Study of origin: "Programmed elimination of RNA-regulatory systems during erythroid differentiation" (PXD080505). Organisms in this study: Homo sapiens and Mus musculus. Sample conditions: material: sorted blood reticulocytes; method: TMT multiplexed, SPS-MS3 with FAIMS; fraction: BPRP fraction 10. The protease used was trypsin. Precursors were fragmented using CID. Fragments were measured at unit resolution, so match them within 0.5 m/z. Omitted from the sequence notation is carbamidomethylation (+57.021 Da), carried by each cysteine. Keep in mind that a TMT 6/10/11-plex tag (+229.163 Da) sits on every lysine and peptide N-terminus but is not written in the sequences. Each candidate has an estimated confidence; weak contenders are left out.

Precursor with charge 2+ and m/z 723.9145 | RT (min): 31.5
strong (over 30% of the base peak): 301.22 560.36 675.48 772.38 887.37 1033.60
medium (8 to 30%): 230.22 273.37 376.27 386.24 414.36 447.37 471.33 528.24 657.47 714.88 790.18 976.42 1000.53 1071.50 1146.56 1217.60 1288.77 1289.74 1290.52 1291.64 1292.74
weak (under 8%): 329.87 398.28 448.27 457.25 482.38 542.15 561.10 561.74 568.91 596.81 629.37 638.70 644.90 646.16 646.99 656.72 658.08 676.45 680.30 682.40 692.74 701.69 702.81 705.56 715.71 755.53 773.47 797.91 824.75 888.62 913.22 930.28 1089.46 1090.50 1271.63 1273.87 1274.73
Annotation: y1 +K (376.27); y2 +A (447.37); y3 +L (560.36); y4 +D (675.48); y5 +D (790.18); y7 +GE (976.42); y8 +G (1033.60); y9 +L (1146.56); b1 +A (301.22); b2 +L (414.36); b3 +G (471.33); b4 +G (528.24); b6 +ED (772.38); b7 +D (887.37); b8 +L (1000.53); b9 +A (1071.50); a1 (273.37); a2 (386.24); a5 (629.37); b5 or y4-H2O (657.47); precursor-H2O²⁺ (714.88); y2 iso1 (448.27); y4 iso1 (676.45)
Peptide: ALGGEDDLAK (secure)
Chemical formula: C57[13C]8H109N13[15N]2O21
Monoisotopic mass: 1445.8132 Da
Error: +0.9 ppm
Share of listed intensity explained: 72%
Bonds covered: 9 of 9
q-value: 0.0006